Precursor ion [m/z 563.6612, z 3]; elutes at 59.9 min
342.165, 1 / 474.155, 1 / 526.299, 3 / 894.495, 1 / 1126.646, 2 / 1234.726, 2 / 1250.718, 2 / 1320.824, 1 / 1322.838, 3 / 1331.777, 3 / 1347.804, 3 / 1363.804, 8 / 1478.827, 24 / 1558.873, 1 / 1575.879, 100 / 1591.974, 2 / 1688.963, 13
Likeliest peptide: LPDISSIRRVPLPPE (90%)
Mods: none
Calculated monoisotopic mass: 1687.9621 Da
Precursor error: -0.2 ppm
Matched intensity: 90%
Bonds covered: 6 of 14
Protein's organism: Bos taurus
Measured neutral mass: 1687.962 Da
Annotated peaks: 342.165 y3 | 1234.726 b11 | 1250.718 y11 | 1347.804 b12 | 1363.804 y12 | 1478.827 y13 | 1575.879 y14 | 1688.963 p

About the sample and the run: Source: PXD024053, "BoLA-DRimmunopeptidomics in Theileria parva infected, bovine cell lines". Source organism: Bos taurus. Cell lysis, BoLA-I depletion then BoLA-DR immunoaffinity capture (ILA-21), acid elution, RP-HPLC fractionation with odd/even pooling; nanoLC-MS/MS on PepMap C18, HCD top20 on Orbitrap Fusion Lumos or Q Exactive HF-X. Digestion enzyme: none used.